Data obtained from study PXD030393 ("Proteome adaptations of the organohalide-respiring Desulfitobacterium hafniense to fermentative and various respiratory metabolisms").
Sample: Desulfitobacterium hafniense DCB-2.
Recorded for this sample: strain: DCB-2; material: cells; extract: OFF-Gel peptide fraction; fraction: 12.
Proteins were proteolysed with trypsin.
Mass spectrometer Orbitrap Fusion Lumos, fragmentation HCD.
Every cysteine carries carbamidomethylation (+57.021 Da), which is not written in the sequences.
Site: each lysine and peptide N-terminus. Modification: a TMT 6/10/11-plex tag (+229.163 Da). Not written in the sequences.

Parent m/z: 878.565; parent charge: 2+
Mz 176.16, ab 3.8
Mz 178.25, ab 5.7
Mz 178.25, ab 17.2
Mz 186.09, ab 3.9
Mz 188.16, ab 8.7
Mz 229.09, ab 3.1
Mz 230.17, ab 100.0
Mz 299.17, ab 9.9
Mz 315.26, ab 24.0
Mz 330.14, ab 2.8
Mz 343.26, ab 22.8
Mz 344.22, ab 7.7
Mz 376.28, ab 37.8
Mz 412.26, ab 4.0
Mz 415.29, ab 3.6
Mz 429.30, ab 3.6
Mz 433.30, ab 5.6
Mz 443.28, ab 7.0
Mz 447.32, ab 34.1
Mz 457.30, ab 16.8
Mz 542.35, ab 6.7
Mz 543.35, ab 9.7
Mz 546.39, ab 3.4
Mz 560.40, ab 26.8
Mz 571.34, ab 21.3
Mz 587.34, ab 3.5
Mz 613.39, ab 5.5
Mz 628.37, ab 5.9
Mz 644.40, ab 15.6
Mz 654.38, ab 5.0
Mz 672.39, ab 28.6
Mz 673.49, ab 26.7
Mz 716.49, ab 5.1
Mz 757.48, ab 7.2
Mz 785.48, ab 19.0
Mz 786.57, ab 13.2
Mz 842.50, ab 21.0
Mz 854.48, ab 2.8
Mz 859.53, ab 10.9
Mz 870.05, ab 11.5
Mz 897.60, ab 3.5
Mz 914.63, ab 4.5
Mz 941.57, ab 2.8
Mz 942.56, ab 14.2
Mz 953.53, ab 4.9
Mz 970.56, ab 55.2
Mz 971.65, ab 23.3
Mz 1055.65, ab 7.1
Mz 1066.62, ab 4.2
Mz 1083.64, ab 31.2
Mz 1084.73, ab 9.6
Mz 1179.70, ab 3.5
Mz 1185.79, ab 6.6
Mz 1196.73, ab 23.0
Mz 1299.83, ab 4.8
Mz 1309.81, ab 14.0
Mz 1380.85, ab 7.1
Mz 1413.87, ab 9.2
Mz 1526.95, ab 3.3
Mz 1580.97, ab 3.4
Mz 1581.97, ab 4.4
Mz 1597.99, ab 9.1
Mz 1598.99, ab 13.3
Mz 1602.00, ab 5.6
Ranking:
* INNTLGQILLAK (almost certain)
Modifications: only the fixed ones; Elemental formula: C74[13C]8H144N18[15N]2O21; Calculated mass: 1755.1024 Da; Explained intensity: 83%; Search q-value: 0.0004; From protein: Tryptophan synthase beta chain (trpB, B8FVH6); Observed mass: 1755.115 Da; Stretches of unproven order: none
Peak labels: tag ion = 230.17; b7 = 970.56; y1 = 376.28; y2 = 447.32; b8 = 1083.64; b4 = 672.39; y3 = 560.40; y4 = 673.49; a1 = 315.26; y7 = 971.65; b9 = 1196.73; b1 = 343.26; b3 = 571.34; b6 = 842.50; b5 = 785.48; b2 = 457.30; a4 = 644.40; a7 = 942.56; b10 = 1309.81; y5 = 786.57; precursor-NH3++ = 870.05; internal LGQ = 299.17; a3 = 543.35; y8 = 1084.73; y11 = 1413.87; a5 = 757.48; b11 = 1380.85; a8 = 1055.65; y9 = 1185.79; b4-H2O = 654.38; b7-NH3 = 953.53; y10 = 1299.83; y6 = 914.63; b8-NH3 = 1066.62; internal LGQI = 412.26; internal GQ = 186.09; a2 = 429.30; y6-NH3 = 897.60; b9-NH3 = 1179.70; internal NN = 229.09; internal NNT = 330.14